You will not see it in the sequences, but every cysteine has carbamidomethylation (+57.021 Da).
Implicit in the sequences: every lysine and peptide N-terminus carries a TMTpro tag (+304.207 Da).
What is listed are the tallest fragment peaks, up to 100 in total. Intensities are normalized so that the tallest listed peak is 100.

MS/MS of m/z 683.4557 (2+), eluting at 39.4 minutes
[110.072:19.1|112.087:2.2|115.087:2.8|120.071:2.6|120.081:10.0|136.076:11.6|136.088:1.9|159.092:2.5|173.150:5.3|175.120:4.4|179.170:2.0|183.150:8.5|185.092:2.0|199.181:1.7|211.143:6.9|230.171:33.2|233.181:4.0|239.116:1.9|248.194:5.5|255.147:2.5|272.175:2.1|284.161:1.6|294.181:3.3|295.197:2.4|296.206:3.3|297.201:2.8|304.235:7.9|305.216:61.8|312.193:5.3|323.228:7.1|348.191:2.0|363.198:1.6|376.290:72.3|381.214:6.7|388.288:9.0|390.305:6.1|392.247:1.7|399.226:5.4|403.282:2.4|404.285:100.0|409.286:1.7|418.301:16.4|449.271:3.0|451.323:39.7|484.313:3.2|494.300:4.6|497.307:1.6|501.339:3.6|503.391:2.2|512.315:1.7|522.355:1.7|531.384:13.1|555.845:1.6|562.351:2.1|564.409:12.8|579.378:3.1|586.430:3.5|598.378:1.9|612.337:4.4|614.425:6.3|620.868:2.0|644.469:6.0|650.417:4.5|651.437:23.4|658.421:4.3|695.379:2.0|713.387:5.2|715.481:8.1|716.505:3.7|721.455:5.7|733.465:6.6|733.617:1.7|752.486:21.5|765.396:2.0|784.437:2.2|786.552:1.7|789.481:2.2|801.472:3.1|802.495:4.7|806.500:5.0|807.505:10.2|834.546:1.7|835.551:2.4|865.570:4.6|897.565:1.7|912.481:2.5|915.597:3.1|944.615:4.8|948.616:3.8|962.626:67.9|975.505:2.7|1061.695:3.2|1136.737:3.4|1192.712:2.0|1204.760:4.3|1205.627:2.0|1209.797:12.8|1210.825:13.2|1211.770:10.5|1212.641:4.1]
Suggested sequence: VPLTSLK
Confidence in the match: 0.99
Runners-up: none
Modified residues: only the fixed ones
Molecular formula: C51[13C]14H114N10[15N]4O16
Error: +5.9 ppm
Share of listed intensity explained: 56%
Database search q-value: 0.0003
Source protein: WD repeat-containing protein 37 (Wdr37, Q8CBE3)
Residues: 274-280
Species: Mus musculus
Neutral mass: 1364.897 Da
Stretches of unproven order: none
Assignments: [(404.285, "b1+"), (376.290, "a1+"), (962.626, "y6+"), (305.216, "cleaved tag"), (451.323, "y1+"), (651.437, "y3+"), (752.486, "y4+"), (564.409, "y2+"), (183.150, "int(PL-CO)"), (715.481, "b4+"), (211.143, "int(PL)"), (614.425, "b3+"), (399.226, "int(PLTS)"), (312.193, "int(PLT)"), (944.615, "y6-H2O+"), (802.495, "b5+"), (865.570, "y5+"), (501.339, "b2+"), (586.430, "a3+"), (294.181, "int(PLT-H2O)"), (915.597, "b6+"), (897.565, "b6-H2O+")]

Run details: In terms of species, the sample is from Mus musculus. Sample details: material: medial prefrontal cortex. Digestion of the proteins employed trypsin. Instrument | Orbitrap Fusion Lumos.